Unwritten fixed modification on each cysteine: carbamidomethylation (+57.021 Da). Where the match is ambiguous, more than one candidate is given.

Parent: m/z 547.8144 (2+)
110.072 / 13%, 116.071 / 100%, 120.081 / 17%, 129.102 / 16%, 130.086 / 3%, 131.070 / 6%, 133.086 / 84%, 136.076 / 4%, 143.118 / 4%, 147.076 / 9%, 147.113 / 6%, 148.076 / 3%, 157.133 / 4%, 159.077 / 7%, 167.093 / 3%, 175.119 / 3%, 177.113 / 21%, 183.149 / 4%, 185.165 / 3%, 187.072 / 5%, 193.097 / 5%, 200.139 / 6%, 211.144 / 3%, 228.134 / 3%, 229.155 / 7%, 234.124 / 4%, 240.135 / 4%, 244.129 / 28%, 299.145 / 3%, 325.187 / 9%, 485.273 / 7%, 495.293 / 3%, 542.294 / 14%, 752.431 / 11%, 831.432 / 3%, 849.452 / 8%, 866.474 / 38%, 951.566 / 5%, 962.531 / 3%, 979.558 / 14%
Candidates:
1. KEGGLGPLNIP: very high, 99%
Chemical formula: C49H83N13O15
Theoretical neutral mass: 1093.6132 Da
Precursor error: +1.0 ppm
Explained intensity: 50%
Source protein: Peroxiredoxin-2 (PRDX2, P32119)
Neutral mass: 1093.614 Da
Specificity: one end was not made by the enzyme
Peak assignments:
110.072 / 13% = ?, 116.071 / 100% = y1, 120.081 / 17% = ?, 129.102 / 16% = ?, 130.086 / 3% = ?, 131.070 / 6% = ?, 133.086 / 84% = ?, 136.076 / 4% = ?, 143.118 / 4% = ?, 147.076 / 9% = ?, 147.113 / 6% = ?, 148.076 / 3% = ?, 157.133 / 4% = ?, 159.077 / 7% = internal EG-CO, 167.093 / 3% = ?, 175.119 / 3% = ?, 177.113 / 21% = ?, 183.149 / 4% = ?, 185.165 / 3% = ?, 187.072 / 5% = internal EG, 193.097 / 5% = ?, 200.139 / 6% = internal LN-CO, 211.144 / 3% = y2-H2O, 228.134 / 3% = internal LN, 229.155 / 7% = y2, 234.124 / 4% = ?, 240.135 / 4% = b2-H2O, 244.129 / 28% = ?, 299.145 / 3% = ?, 325.187 / 9% = y3-H2O, 485.273 / 7% = b5, 495.293 / 3% = ?, 542.294 / 14% = b6, 752.431 / 11% = b8, 831.432 / 3% = ?, 849.452 / 8% = b9-NH3, 866.474 / 38% = b9, 951.566 / 5% = a10, 962.531 / 3% = b10-NH3, 979.558 / 14% = b10

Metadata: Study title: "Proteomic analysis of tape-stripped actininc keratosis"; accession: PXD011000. The sample was sourced from Homo sapiens. Sample details: material: skin stratum corneum (tape strip); clinical group: actinic keratosis lesion. Protein digestion was performed with trypsin. Note that the data were acquired on Q Exactive with HCD fragmentation.